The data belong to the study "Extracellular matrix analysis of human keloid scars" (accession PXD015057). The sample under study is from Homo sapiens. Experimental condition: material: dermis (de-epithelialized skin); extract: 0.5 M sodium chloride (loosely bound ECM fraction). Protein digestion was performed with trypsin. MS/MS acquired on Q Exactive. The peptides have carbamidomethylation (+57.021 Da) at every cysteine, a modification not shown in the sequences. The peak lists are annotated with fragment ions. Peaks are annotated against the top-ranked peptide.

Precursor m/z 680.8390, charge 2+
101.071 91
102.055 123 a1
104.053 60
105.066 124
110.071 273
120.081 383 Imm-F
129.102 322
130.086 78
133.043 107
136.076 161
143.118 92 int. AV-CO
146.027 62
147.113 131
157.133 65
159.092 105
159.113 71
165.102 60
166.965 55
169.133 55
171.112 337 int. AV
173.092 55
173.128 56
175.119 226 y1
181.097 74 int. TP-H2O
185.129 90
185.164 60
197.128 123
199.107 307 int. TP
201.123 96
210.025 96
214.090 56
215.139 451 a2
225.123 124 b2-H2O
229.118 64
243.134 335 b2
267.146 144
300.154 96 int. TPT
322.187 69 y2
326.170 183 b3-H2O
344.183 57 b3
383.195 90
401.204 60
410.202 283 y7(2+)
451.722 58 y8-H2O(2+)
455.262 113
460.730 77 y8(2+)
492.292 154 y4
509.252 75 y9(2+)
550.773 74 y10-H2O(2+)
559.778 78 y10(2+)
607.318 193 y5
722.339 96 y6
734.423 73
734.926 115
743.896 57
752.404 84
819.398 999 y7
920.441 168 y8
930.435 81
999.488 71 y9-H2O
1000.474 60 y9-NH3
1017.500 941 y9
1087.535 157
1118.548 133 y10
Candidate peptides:
  ELTPTPDDAVFR (99%)
Modified residues: none | Chemical formula: C60H93N15O21 | Theoretical neutral mass: 1359.6670 Da | Matched intensity: 64% | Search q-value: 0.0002 | From protein: Probable carboxypeptidase X1 (CPXM1, Q96SM3) | Residues: 519-530 | Protein's organism: Homo sapiens